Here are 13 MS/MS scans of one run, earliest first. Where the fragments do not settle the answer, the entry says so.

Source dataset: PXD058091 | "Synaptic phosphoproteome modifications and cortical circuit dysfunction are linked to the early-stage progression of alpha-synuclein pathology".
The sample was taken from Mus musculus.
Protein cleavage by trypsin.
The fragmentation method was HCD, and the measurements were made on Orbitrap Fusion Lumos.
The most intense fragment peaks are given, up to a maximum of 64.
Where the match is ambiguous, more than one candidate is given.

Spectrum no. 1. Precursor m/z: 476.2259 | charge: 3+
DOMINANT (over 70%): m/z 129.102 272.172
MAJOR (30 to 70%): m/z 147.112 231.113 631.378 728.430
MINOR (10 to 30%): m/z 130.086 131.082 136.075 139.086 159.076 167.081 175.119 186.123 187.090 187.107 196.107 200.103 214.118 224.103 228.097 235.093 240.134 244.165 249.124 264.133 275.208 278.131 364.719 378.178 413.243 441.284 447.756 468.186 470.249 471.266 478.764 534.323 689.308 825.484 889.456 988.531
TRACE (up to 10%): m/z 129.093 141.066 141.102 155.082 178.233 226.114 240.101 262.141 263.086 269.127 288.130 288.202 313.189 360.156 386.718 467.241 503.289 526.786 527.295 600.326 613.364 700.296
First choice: EFTGS(+79.97)PPPSATKK
Reliability: fairly high
Alternative assignments: EFT(+79.97)GSPPPSATKK - very low
Fragment matches, assuming the first:
| m/z | ion |
|---|---|
| 147.112 | y1 +K |
| 275.208 | y2 +K |
| 534.323 | y5 +SAT |
| 631.378 | y6 +P |
| 728.430 | y7 +P |
| 364.719 | y7++ |
| 825.484 | y8 +P |
| 413.243 | y8++ |
| 129.102 | y1-H2O |
| 130.086 | y1-NH3 |
| 613.364 | y6-H2O |
| 447.756 | y9-H3PO4++ |
| 526.786 | y11-H3PO4++ |
| 600.326 | y12-H3PO4++ |
| 360.156 | b3-H2O |
| 249.124 | a2 |

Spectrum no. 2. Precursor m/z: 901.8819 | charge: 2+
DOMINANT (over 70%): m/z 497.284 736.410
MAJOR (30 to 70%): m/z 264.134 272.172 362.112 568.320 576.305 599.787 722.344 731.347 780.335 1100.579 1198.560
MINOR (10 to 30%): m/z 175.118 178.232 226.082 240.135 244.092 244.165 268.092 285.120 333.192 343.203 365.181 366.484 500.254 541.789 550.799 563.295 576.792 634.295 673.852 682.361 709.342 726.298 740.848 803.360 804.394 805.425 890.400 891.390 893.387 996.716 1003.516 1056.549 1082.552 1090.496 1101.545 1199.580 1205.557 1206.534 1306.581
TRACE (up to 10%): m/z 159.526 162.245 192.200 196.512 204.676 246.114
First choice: ENPPS(+79.97)PPTS(+79.97)PAAPQPR
Reliability: high
Fragment matches:
| m/z | ion |
|---|---|
| 175.118 | y1 +R |
| 272.172 | y2 +P |
| 497.284 | y4 +PQ |
| 568.320 | y5 +A |
| 736.410 | y7 +PA |
| 1198.560 | y11 |
| 599.787 | y11++ |
| 780.335 | y14++ +PPS(+79.97) |
| 244.092 | b2 +EN |
| 805.425 | y8-H3PO4 |
| 1100.579 | y11-H3PO4 |
| 550.799 | y11-H3PO4++ |
| 634.295 | y12-H3PO4++ |
| 731.347 | y14-H3PO4++ |
| 226.082 | b2-H2O |
| 240.135 | PAA internal |
| 362.112 | PPS(+79.97) internal |

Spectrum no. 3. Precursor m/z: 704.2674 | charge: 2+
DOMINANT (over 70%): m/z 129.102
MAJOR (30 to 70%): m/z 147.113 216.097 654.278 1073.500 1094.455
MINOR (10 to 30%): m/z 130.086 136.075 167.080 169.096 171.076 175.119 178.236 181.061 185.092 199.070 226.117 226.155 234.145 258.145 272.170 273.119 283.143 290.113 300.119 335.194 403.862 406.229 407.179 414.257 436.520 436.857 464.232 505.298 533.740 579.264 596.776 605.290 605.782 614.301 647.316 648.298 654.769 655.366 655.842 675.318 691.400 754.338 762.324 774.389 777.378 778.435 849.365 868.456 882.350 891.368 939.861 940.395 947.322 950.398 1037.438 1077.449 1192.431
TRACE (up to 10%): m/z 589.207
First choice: SQGSTSNS(+79.97)DWMK
Reliability: fairly high
Alternative assignments: SQGSTS(+79.97)NSDWMK - very low
Fragment matches, assuming the first:
| m/z | ion |
|---|---|
| 147.113 | y1 +K |
| 464.232 | y3 +WM |
| 579.264 | y4 +D |
| 1192.431 | y10 |
| 216.097 | b2 +SQ |
| 273.119 | b3 +G |
| 129.102 | y1-H2O |
| 130.086 | y1-NH3 |
| 762.324 | y6-H3PO4 |
| 950.398 | y8-H3PO4 |
| 1037.438 | y9-H3PO4 |
| 1094.455 | y10-H3PO4 |
| 199.070 | b2-NH3 |

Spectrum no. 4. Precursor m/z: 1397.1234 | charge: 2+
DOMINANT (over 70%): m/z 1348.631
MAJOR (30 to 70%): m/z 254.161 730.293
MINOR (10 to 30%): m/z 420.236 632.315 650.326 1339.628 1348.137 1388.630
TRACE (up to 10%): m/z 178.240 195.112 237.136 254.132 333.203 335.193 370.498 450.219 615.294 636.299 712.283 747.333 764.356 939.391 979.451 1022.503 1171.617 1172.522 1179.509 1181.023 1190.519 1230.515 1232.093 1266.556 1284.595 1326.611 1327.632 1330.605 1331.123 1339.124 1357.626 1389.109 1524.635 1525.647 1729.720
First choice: RPPS(+79.97)PDPNTKVSEEAESQQWDTSK
Reliability: fairly high
Fragment matches:
| m/z | ion |
|---|---|
| 335.193 | y3 +TSK |
| 450.219 | y4 +D |
| 636.299 | y5 +W |
| 764.356 | y6 +Q |
| 979.451 | y8 +SQ |
| 1524.635 | y13 |
| 254.161 | b2 +RP |
| 730.293 | b6 |
| 1172.522 | b20++ |
| 747.333 | y6-NH3 |
| 237.136 | b2-NH3 |
| 333.203 | b3-H2O |
| 420.236 | b4-H3PO4 |
| 632.315 | b6-H3PO4 |
| 712.283 | b6-H2O |
| 1171.617 | b11-H3PO4 |
| 1348.137 | precursor-H3PO4++ |
| 195.112 | PP internal |
| 1525.647 | y13 isotope |

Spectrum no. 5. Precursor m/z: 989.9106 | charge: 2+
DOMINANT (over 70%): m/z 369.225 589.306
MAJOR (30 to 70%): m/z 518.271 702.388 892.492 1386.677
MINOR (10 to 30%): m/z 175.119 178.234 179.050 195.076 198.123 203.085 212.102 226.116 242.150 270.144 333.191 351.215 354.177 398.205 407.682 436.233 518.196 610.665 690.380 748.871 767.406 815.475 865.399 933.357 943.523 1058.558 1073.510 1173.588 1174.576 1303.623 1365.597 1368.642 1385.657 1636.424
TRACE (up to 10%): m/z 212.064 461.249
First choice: TS(+79.97)VQT(+79.97)EDDQLIAGQSAR
Reliability: medium
Alternative assignments: T(+79.97)SVQT(+79.97)EDDQLIAGQSAR - very low
Fragment matches, assuming the first:
| m/z | ion |
|---|---|
| 175.119 | y1 +R |
| 333.191 | y3 +SA |
| 461.249 | y4 +Q |
| 518.271 | y5 +G |
| 589.306 | y6 +A |
| 702.388 | y7 +I |
| 815.475 | y8 +L |
| 943.523 | y9 +Q |
| 1058.558 | y10 +D |
| 1173.588 | y11 +D |
| 1385.657 | y13-H3PO4 |
| 270.144 | b3-H3PO4 |
| 398.205 | b4-H3PO4 |
| 242.150 | QL internal |

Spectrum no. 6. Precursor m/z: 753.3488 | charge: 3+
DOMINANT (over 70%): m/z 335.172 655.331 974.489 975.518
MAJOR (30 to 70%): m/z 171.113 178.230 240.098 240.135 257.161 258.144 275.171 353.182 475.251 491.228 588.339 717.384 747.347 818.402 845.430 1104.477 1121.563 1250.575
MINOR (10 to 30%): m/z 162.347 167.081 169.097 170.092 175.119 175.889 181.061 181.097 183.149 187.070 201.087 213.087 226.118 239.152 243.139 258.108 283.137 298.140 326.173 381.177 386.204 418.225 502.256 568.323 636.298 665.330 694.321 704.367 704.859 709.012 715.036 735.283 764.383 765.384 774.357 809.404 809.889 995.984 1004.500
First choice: QS(+79.97)SLQQQKEFEQELAEQK
Reliability: low
Alternative assignments: QSS(+79.97)LQQQKEFEQELAEQK - low
Fragment matches, assuming the first:
| m/z | ion |
|---|---|
| 275.171 | y2 +QK |
| 475.251 | y4 +AE |
| 588.339 | y5 +L |
| 717.384 | y6 +E |
| 845.430 | y7 +Q |
| 974.489 | y8 +E |
| 1121.563 | y9 +F |
| 1250.575 | y10 +E |
| 257.161 | y2-H2O |
| 258.144 | y2-NH3 |
| 386.204 | y3-H2O |
| 809.404 | y13-NH3++ |
| 735.283 | b6-NH3 |
| 747.347 | precursor-H2O+++ |

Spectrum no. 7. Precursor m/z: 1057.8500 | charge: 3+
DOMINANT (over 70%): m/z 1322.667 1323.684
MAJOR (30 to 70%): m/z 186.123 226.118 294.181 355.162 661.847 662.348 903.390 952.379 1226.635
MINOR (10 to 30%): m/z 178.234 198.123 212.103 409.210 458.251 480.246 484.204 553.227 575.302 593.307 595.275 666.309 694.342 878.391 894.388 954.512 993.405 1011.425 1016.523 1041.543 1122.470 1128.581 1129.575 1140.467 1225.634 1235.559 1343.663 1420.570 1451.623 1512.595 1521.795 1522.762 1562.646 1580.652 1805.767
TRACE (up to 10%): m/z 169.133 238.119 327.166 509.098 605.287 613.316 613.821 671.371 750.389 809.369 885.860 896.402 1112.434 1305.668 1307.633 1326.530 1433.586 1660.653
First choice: GTPVHTPKES(+79.97)PAGTPNPTPPSSPSVGGVPWR
Reliability: low
Alternative assignments: GTPVHTPKESPAGT(+79.97)PNPTPPSSPSVGGVPWR - very low; GTPVHTPKESPAGTPNPT(+79.97)PPSSPSVGGVPWR - very low
Fragment matches, assuming the first:
| m/z | ion |
|---|---|
| 458.251 | y3 +PWR |
| 671.371 | y6 +GGV |
| 954.512 | y9 +PSV |
| 1041.543 | y10 +S |
| 1128.581 | y11 +S |
| 1225.634 | y12 +P |
| 613.316 | y12++ |
| 1322.667 | y13 +P |
| 661.847 | y13++ |
| 593.307 | b6 |
| 1305.668 | y13-NH3 |
| 238.119 | b3-H2O |
| 575.302 | b6-H2O |
| 1016.523 | b10-H3PO4 |
| 226.118 | PAG internal |
| 327.166 | PAGT internal |
| 480.246 | PTPPS internal |
| 613.821 | y12++ isotope |
| 662.348 | y13++ isotope |
| 1129.575 | y11 isotope |
| 1226.635 | y12 isotope |

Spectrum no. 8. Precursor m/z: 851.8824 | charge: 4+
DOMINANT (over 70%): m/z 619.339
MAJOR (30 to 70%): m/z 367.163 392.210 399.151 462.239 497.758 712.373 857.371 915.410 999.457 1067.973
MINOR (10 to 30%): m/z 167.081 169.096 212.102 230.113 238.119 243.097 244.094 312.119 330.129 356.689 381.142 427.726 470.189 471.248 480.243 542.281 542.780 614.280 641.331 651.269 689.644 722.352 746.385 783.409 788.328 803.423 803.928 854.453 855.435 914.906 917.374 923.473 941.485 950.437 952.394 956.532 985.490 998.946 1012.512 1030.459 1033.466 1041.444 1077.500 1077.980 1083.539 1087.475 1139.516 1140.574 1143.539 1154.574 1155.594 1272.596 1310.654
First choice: RPAASSAAAASAAASS(+79.97)PAGGGGEAQELLEHC(+57.02)GVC(+57.02)R
Reliability: fairly high
Alternative assignments: RPAASSAAAASAAAS(+79.97)SPAGGGGEAQELLEHC(+57.02)GVC(+57.02)R - very low
Fragment matches, assuming the first:
| m/z | ion |
|---|---|
| 651.269 | y5 |
| 788.328 | y6 +H |
| 917.374 | y7 +E |
| 1030.459 | y8 +L |
| 1143.539 | y9 +L |
| 1272.596 | y10 +E |
| 914.906 | y17++ |
| 950.437 | y18++ +A |
| 998.946 | y19++ +P |
| 641.331 | b7 |
| 712.373 | b8 +A |
| 356.689 | b8++ |
| 783.409 | b9 +A |
| 392.210 | b9++ |
| 854.453 | b10 +A |
| 427.726 | b10++ |
| 941.485 | b11 +S |
| 471.248 | b11++ |
| 1012.512 | b12 +A |
| 1083.539 | b13 +A |
| 542.281 | b13++ |
| 1154.574 | b14 +A |
| 1033.466 | y20-H3PO4++ |
| 923.473 | b11-H2O |
| 462.239 | b11-H2O++ |
| 497.758 | b12-H2O++ |
| 1310.654 | b16-H3PO4 |
| 169.096 | PA internal |
| 212.102 | AAS-H2O internal |
| 230.113 | AAS internal |
| 244.094 | GGE internal |
| 915.410 | y17++ isotope |

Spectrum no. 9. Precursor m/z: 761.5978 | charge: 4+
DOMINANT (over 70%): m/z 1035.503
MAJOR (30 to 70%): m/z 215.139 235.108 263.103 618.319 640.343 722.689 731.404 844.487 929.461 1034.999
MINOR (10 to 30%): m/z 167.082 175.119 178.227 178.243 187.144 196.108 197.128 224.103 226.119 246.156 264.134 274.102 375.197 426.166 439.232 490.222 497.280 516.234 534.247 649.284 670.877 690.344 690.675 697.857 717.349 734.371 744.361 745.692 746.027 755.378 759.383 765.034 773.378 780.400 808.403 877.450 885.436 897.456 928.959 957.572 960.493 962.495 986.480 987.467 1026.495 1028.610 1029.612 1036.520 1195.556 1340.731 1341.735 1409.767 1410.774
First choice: DFYLATS(+79.97)PPDSFLDDHHLTRPHPER
Reliability: medium
Alternative assignments: DFYLAT(+79.97)SPPDSFLDDHHLTRPHPER - very low
Fragment matches, assuming the first:
| m/z | ion |
|---|---|
| 175.119 | y1 +R |
| 640.343 | y10++ |
| 697.857 | y11++ +D |
| 755.378 | y12++ +D |
| 885.436 | y14++ +FL |
| 928.959 | y15++ +S |
| 986.480 | y16++ +D |
| 1034.999 | y17++ +P |
| 690.344 | y17+++ |
| 722.689 | y18+++ +P |
| 263.103 | b2 +DF |
| 426.166 | b3 +Y |
| 1026.495 | y17-NH3++ |
| 235.108 | a2 |
| 690.675 | y17+++ isotope |
| 929.461 | y15++ isotope |
| 1035.503 | y17++ isotope |

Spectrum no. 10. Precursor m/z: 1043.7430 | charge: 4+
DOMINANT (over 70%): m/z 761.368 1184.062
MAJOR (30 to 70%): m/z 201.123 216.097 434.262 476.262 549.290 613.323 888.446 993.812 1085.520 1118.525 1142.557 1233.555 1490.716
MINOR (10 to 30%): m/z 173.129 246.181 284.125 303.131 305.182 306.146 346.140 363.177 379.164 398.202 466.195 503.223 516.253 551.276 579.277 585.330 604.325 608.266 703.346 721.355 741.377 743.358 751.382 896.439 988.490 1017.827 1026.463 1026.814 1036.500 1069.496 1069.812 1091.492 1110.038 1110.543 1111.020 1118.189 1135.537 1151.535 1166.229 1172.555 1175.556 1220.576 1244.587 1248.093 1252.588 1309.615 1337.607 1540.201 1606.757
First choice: LSSQYAAVFGAPGHALHPGEPALGEVEERC(+57.02)LS(+79.97)PDDSTVK
Reliability: fairly high
Fragment matches:
| m/z | ion |
|---|---|
| 246.181 | y2 +VK |
| 434.262 | y4 +ST |
| 549.290 | y5 +D |
| 761.368 | y7 +PD |
| 1091.492 | y19++ |
| 1026.463 | y28+++ |
| 1118.189 | y31+++ +FGA |
| 201.123 | b2 +LS |
| 579.277 | b5 +SQY |
| 721.355 | b7 +AA |
| 1309.615 | b37+++ |
| 743.358 | y7-H2O |
| 1135.537 | y21-H3PO4++ |
| 1184.062 | y22-H3PO4++ |
| 1252.588 | y23-H3PO4++ |
| 398.202 | b4-H2O |
| 703.346 | b7-H2O |
| 1175.556 | b12-NH3 |
| 173.129 | a2 |
| 284.125 | PGE internal |
| 303.131 | SSQ internal |
| 306.146 | YAA internal |
| 363.177 | APGH internal |
| 379.164 | SQY internal |
| 466.195 | SSQY internal |
| 476.262 | PGHAL internal |
| 613.323 | PGHALH internal |
| 1118.525 | y31+++ isotope |

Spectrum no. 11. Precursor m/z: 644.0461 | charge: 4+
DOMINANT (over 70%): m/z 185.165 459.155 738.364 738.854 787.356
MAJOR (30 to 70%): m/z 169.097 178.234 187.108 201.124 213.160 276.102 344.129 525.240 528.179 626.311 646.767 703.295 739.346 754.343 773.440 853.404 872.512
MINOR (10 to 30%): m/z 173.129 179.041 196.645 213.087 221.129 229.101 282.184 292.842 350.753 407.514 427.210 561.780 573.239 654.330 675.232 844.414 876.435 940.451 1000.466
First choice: LVLPMDDSEPALNSLDDTRHS(+79.97)PA
Reliability: low
Alternative assignments: LVLPMDDSEPALNS(+79.97)LDDTRHSPA - very low
Fragment matches, assuming the first:
| m/z | ion |
|---|---|
| 187.108 | y2 +PA |
| 646.767 | y11++ |
| 787.356 | y14++ +PAL |
| 525.240 | y14+++ |
| 213.160 | b2 +LV |
| 1000.466 | b9 |
| 169.097 | y2-H2O |
| 738.364 | y14-H3PO4++ |
| 185.165 | a2 |
| 282.184 | PAL internal |
| 344.129 | PMD internal |
| 459.155 | PMDD internal |
| 675.232 | PMDDSE internal |

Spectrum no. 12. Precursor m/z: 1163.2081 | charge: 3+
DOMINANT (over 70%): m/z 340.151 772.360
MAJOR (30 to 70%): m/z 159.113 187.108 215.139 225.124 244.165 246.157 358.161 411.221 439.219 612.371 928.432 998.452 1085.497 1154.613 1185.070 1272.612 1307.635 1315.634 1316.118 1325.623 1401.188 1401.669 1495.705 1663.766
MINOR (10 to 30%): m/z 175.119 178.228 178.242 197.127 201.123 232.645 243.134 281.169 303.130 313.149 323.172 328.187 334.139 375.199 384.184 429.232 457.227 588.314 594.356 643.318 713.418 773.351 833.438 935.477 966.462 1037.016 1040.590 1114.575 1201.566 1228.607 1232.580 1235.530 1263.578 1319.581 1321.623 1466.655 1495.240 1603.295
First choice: SVSGASTGLSSSPLSSPRS(+79.97)PVFSFSPEPGAGDEAR
Reliability: low
Alternative assignments: SVSGASTGLSSSPLSS(+79.97)PRSPVFSFSPEPGAGDEAR - very low; SVSGASTGLSSSPLS(+79.97)SPRSPVFSFSPEPGAGDEAR - very low; SVSGASTGLSSS(+79.97)PLSSPRSPVFSFSPEPGAGDEAR - very low
Fragment matches, assuming the first:
| m/z | ion |
|---|---|
| 175.119 | y1 +R |
| 246.157 | y2 +A |
| 375.199 | y3 +E |
| 772.360 | y8 |
| 998.452 | y10 +PE |
| 1085.497 | y11 +S |
| 1319.581 | y13 +SF |
| 1466.655 | y14 +F |
| 187.108 | b2 +SV |
| 1185.070 | y23-H3PO4++ |
| 1228.607 | y24-H3PO4++ |
| 1315.634 | y26-H3PO4++ |
| 313.149 | b4-H2O |
| 159.113 | a2 |
| 303.130 | SGAS internal |

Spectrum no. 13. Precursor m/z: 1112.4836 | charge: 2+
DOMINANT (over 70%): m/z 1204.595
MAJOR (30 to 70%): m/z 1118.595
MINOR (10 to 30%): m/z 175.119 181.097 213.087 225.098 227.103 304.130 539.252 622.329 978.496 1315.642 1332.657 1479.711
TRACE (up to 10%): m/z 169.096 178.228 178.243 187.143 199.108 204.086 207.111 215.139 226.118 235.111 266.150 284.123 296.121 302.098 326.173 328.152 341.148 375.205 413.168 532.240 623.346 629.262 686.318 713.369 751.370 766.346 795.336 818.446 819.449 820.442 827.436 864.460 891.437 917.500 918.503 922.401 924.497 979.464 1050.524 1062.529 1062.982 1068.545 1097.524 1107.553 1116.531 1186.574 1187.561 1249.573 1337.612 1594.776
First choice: AYS(+79.97)VEDFQPENLESGGVFR
Reliability: high
Fragment matches:
| m/z | ion |
|---|---|
| 175.119 | y1 +R |
| 622.329 | y6 |
| 751.370 | y7 +E |
| 864.460 | y8 +L |
| 978.496 | y9 +N |
| 1107.553 | y10 +E |
| 1204.595 | y11 +P |
| 1332.657 | y12 +Q |
| 1479.711 | y13 +F |
| 1594.776 | y14 +D |
| 235.111 | b2 +AY |
| 1186.574 | y11-H2O |
| 1187.561 | y11-NH3 |
| 1315.642 | y12-NH3 |
| 304.130 | b3-H3PO4 |
| 532.240 | b5-H3PO4 |
| 922.401 | b8-H3PO4 |
| 207.111 | a2 |
| 199.108 | PE-CO internal |
| 226.118 | QP internal |
| 227.103 | PE internal |
| 341.148 | PEN internal |